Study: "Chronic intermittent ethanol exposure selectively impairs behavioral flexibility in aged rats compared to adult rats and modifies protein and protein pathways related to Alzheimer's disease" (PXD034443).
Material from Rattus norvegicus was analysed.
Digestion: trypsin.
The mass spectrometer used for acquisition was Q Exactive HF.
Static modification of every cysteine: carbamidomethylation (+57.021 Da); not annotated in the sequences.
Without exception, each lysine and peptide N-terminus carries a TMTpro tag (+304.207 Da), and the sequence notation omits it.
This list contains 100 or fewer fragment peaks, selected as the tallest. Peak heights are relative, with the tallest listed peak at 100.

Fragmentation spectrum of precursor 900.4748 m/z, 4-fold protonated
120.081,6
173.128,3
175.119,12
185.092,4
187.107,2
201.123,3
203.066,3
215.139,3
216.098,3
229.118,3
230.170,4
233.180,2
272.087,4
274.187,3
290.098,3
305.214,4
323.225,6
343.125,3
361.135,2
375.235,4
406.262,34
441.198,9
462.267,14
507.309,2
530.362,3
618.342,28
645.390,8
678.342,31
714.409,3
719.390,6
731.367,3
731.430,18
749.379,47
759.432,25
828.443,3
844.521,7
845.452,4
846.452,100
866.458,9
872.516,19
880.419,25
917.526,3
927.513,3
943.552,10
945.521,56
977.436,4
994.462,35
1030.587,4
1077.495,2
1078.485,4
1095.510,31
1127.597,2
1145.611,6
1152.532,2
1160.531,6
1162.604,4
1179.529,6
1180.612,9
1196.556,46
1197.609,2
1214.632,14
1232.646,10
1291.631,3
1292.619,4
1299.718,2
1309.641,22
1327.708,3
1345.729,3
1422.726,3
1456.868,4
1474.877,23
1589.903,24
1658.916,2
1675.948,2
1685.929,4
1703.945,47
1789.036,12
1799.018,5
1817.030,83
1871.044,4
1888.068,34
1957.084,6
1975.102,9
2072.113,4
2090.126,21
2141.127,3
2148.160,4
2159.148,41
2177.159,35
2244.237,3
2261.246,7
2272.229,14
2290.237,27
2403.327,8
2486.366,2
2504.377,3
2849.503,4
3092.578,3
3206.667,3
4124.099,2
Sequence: TPDLDVPKDNIASDSLLTTNMASESTVR, probability 0.99
Modified residues: only the fixed ones; Elemental formula: C140[13C]14H258N36[15N]4O55S; Calculated monoisotopic mass: 3597.8693 Da; Precursor mass error: +0.2 ppm; Intensity explained: 87%; Bond coverage: 24 of 27; Residues the ladder does not order: P2-D3, P7-K8, S23-E24
Labelled peaks: 175.119 y1, 274.187 y2, 375.235 y3, 462.267 y4, 678.342 y6, 749.379 y7, 880.419 y8, 994.462 y9, 1095.510 y10, 1196.556 y11, 1309.641 y12, 1422.726 y13, 406.262 b1, 618.342 b3, 731.430 b4, 846.452 b5, 945.521 b6, 1474.877 b8, 1589.903 b9, 1703.945 b10, 1817.030 b11, 1888.068 b12, 1975.102 b13, 2090.126 b14, 2177.159 b15, 2290.237 b16, 2403.327 b17, 2504.377 b18, 731.367 y7-H2O, 977.436 y9-NH3, 1077.495 y10-H2O, 1078.485 y10-NH3, 1179.529 y11-NH3, 1291.631 y12-H2O, 1292.619 y12-NH3, 828.443 b5-H2O, 927.513 b6-H2O, 1456.868 b8-H2O, 1685.929 b10-H2O, 1799.018 b11-H2O, 1871.044 b12-NH3, 1957.084 b13-H2O, 2072.113 b14-H2O, 2159.148 b15-H2O, 2272.229 b16-H2O, 2486.366 b18-H2O, 917.526 a6, 1675.948 a10, 1789.036 a11, 173.128 int. SL-CO, 201.123 int. SL, 203.066 int. SD, 215.139 int. LT, 216.098 int. TN, 229.118 int. DL, 272.087 int. SDS-H2O, 290.098 int. SDS, 361.135 int. ASDS, 441.198 int. PDLD, 530.362 int. PK, 645.390 int. PKD, 759.432 int. PKDN, 872.516 int. PKDNI, 943.552 int. PKDNIA, 305.214 intact tag